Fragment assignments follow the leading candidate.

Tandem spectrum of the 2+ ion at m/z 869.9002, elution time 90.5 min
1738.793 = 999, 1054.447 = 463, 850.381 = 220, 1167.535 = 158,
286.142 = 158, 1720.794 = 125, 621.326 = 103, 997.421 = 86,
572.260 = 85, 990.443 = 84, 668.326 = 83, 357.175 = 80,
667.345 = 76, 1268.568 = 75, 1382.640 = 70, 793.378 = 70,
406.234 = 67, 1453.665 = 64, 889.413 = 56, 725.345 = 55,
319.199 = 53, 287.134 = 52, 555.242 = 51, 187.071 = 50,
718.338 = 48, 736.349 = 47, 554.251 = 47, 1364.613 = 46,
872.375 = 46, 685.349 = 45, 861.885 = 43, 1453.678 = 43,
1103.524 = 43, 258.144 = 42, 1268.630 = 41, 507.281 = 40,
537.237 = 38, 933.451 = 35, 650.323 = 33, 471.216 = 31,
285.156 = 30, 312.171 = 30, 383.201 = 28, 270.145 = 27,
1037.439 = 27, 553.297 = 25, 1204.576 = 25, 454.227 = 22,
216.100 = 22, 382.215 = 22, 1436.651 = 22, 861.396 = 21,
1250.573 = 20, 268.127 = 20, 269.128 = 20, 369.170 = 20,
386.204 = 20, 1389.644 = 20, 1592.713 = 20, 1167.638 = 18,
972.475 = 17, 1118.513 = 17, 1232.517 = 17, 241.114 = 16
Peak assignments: {"1738.79": "prec", "1054.45": "y11", "850.38": "y9", "1167.54": "y12", "286.14": "b3", "621.33": "y6", "997.42": "y10", "572.26": "b6", "668.33": "b7-17", "357.18": "b4", "667.35": "b7-18", "1268.57": "y13", "1382.64": "y14", "793.38": "y8", "406.23": "y4", "1453.67": "y15", "889.41": "b9", "725.35": "b8-17", "319.20": "y3", "287.13": "internal ANT", "555.24": "b6-17", "187.07": "b2", "718.34": "y7-18", "736.35": "y7", "554.25": "b6-18", "1364.61": "y14-18", "872.38": "b9-17", "685.35": "b7", "258.14": "a3", "507.28": "y5", "471.22": "b5", "285.16": "internal VAN", "1037.44": "y11-17", "1204.58": "y13-64", "216.10": "internal NT", "1436.65": "y15-17", "861.40": "prec-17^2+", "1250.57": "y13-18", "268.13": "b3-18", "386.20": "internal VANT", "1592.71": "b17", "1232.52": "b13"}
Best candidate: DAVANTLGM[Oxidation]GGDNTSTAK
P(correct): 0.50
Next best: DAVANTLGM[Oxidation]GGDNTSATK (prob. 0.45)

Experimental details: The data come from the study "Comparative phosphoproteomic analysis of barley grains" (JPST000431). Conditions of this sample: organism: Hordeum vulgare; material: seed embryo; extract: phosphopeptide enrichment (HAMMOC). Digest: trypsin. For these measurements the instrument was TripleTOF 5600.